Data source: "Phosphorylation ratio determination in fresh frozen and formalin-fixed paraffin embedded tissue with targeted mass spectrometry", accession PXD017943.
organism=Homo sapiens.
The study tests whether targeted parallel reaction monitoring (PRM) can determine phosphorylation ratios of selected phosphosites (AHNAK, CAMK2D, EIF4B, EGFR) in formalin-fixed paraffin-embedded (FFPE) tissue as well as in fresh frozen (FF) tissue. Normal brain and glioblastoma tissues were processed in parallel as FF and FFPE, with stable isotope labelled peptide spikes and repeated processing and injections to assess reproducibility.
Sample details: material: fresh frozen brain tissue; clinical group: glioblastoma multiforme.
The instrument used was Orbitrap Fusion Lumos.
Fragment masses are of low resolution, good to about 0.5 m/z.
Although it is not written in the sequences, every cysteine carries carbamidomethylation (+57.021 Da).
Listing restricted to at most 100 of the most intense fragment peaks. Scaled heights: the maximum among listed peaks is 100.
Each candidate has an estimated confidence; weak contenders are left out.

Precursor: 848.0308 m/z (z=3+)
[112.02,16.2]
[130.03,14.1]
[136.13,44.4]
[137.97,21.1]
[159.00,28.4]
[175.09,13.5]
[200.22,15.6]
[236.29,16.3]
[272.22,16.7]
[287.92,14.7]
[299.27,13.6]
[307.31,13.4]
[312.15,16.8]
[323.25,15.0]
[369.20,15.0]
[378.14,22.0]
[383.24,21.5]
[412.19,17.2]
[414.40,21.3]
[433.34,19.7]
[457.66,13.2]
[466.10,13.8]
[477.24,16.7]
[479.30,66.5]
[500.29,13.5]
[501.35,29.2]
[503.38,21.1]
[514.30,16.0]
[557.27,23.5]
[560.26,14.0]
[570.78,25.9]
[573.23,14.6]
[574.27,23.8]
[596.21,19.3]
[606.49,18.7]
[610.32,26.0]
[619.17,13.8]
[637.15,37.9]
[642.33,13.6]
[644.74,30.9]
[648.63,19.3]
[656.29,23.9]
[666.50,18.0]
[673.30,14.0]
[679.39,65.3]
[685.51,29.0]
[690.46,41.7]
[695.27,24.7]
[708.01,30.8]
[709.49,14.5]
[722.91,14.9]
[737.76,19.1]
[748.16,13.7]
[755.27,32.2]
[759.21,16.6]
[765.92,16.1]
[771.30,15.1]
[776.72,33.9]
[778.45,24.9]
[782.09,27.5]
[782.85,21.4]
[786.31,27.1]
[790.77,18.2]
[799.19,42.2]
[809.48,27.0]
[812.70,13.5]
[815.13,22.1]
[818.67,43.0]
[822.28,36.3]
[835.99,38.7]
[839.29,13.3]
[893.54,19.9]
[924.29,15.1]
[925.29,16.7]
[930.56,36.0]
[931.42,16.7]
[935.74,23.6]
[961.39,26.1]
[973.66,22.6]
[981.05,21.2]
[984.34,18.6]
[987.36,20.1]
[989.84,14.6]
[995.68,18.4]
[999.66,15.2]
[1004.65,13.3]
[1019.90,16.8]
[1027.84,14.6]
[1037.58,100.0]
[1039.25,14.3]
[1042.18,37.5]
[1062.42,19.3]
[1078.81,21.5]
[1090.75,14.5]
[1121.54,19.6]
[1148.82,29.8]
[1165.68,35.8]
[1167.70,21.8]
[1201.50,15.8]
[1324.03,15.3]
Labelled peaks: {"1037.58": "y10", "479.30": "y4", "679.39": "y6", "136.13": "imm(Y)", "690.46": "b7-98", "930.56": "b9", "1165.68": "y11", "776.72": "b17-98^2", "782.09": "b16^2", "778.45": "y7", "378.14": "y3", "893.54": "y8", "1121.54": "b12-98", "312.15": "b4-98", "931.42": "b9 M+1", "1201.50": "b12-18", "771.30": "b7-17", "573.23": "b5", "619.17": "y12^2", "642.33": "b6-18", "307.31": "y2"}
Best candidate: KGGS[Phospho]YSQAASSDSAQGSDVSLTACK - 70%; or KGGSY[Phospho]SQAASSDSAQGSDVSLTACK - 20%; or KGGSYS[Phospho]QAASSDSAQGSDVSLTACK - 5%
Neutral mass: 2541.071 Da